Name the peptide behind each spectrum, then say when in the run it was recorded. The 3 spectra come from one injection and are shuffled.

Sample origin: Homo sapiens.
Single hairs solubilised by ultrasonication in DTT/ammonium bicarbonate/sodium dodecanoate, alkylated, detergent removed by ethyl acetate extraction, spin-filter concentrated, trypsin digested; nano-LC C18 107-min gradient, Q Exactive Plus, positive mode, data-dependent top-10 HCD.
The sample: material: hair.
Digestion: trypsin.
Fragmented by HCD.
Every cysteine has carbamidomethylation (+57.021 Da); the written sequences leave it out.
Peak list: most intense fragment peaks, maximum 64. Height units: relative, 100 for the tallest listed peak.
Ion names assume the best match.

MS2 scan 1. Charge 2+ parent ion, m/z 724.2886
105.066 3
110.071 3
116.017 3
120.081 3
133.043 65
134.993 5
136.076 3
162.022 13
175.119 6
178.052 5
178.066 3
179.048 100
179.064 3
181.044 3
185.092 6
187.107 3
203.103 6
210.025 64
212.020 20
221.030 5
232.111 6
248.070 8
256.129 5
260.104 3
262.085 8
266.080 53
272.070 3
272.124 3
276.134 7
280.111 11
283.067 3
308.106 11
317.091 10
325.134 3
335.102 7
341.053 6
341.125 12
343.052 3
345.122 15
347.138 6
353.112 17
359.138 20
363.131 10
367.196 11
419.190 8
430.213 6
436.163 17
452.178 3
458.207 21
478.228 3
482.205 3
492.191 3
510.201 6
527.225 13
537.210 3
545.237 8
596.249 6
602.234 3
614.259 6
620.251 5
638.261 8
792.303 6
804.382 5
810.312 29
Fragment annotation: {"179.048": "y1 +C", "266.080": "y2 +S", "353.112": "y3 +S", "452.178": "y4 +V", "810.312": "y7 +PTC", "203.103": "b2 +TT", "363.131": "b3 +C", "510.201": "b4 +F", "638.261": "b5 +Q", "248.070": "y2-H2O", "335.102": "y3-H2O", "792.303": "y7-H2O", "185.092": "b2-H2O", "345.122": "b3-H2O", "492.191": "b4-H2O", "620.251": "b5-H2O", "482.205": "a4", "341.125": "internal PTC-H2O", "347.138": "internal CVS", "359.138": "internal PTC", "436.163": "internal CFQ", "458.207": "internal PTCV", "537.210": "internal TCFQ", "545.237": "internal PTCVS", "120.081": "Imm-F", "133.043": "Imm-C(cam)"}
Peptide: TTCFQPTCVSSC [almost certain, 99%]
Retention time: 64.3 min

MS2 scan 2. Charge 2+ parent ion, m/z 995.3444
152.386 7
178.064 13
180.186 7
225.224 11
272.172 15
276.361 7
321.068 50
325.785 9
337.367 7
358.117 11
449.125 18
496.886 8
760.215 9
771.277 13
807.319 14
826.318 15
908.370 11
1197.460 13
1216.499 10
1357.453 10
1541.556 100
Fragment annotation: {"272.172": "y2 +PR", "807.319": "y6", "908.370": "y7 +T", "1197.460": "y9 +CE", "1357.453": "y10 +C", "1541.556": "y12 +PS", "771.277": "y12^2+", "321.068": "b2 +CC", "449.125": "b3 +Q", "826.318": "y13-H2O^2+"}
Peptide: CCQPSCCETSCCQPR [almost certain, 99%]
Retention time: 21.7 min

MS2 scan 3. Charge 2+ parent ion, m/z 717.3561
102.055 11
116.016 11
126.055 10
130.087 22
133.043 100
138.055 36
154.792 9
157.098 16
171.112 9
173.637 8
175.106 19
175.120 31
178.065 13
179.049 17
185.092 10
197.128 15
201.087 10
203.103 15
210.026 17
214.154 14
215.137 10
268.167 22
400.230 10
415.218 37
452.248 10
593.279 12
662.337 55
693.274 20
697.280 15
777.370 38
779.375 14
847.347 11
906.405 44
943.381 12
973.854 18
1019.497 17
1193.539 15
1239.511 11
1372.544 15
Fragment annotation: {"175.120": "y1 +R", "662.337": "y5", "777.370": "y6 +N(deam)", "906.405": "y7 +E", "1019.497": "y8 +I", "215.137": "b2 +LT", "415.218": "b4 +AE", "197.128": "b2-H2O", "268.167": "b3-H2O", "102.055": "Imm-E", "133.043": "Imm-C(cam)"}
Peptide: LTAEIEN(deam)AKCQR [almost certain, 98%]
Retention time: 26.8 min